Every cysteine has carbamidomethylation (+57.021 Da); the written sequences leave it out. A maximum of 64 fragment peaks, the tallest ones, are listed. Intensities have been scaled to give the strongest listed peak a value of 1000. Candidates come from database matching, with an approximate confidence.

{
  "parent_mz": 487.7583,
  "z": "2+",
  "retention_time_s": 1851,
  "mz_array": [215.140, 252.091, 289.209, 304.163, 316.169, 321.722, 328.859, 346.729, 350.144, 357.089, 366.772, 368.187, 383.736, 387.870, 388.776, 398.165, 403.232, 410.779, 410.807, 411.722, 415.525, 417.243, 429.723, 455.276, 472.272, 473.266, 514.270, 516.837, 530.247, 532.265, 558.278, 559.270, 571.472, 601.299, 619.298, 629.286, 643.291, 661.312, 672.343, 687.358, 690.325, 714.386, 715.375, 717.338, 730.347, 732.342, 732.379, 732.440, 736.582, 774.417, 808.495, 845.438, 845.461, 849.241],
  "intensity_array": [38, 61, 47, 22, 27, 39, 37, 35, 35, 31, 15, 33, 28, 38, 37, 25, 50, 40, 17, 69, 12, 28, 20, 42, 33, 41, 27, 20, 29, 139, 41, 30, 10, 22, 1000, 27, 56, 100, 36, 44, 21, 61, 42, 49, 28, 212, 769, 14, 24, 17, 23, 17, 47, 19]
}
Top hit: no peptide assigned
Neutral mass: 973.502 Da

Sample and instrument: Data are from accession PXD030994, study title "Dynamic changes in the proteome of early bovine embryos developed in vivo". Sample from Bos taurus. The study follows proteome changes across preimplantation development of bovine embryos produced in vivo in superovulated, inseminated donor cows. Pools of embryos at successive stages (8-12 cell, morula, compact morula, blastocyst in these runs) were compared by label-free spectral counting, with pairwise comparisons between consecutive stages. Digested with trypsin. Spectra from timsTOF Pro.